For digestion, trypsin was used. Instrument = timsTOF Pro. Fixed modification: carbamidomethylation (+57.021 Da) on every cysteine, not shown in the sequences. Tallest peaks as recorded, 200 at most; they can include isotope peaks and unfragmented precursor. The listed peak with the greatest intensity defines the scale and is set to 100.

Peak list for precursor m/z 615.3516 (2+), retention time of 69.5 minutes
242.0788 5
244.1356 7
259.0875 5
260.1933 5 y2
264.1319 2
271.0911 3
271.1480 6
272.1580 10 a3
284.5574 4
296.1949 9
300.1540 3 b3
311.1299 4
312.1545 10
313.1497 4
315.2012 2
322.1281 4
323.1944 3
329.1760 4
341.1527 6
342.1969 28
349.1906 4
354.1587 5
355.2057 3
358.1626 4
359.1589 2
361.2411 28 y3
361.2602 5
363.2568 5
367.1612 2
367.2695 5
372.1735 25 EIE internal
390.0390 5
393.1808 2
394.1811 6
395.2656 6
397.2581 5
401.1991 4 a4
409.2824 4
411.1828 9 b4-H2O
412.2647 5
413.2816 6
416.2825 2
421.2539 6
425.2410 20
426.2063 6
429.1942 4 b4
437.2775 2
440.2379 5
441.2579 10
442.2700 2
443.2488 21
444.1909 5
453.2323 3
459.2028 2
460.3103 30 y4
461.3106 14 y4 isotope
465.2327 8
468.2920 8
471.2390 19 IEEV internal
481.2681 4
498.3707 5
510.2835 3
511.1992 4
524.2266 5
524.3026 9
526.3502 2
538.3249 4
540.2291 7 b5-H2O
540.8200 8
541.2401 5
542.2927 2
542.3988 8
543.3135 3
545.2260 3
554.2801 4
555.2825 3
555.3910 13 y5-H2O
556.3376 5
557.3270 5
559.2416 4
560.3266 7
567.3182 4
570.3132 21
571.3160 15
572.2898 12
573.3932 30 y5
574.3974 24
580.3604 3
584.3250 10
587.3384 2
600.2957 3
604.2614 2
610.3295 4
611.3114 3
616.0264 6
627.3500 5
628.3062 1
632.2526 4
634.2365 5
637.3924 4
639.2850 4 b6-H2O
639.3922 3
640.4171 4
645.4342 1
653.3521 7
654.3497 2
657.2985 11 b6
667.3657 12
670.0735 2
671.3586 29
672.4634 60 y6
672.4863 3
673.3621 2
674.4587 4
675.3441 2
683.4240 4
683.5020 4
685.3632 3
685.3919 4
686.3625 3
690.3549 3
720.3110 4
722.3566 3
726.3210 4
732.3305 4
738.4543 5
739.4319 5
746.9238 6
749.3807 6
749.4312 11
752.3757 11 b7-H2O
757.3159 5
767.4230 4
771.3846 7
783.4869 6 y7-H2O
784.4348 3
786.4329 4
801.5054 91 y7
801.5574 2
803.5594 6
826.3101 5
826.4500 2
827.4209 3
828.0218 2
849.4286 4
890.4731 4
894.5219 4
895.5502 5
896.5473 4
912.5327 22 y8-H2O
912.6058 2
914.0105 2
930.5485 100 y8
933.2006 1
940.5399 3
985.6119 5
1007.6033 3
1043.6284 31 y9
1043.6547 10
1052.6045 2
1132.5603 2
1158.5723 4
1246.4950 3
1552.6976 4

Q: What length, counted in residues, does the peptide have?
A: 11 residues in total.

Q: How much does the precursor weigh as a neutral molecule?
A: 1228.689 Da, calculated as (m/z − 1.00728) × 2.

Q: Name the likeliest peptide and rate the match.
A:
1) GEIEEVIVTLK	secure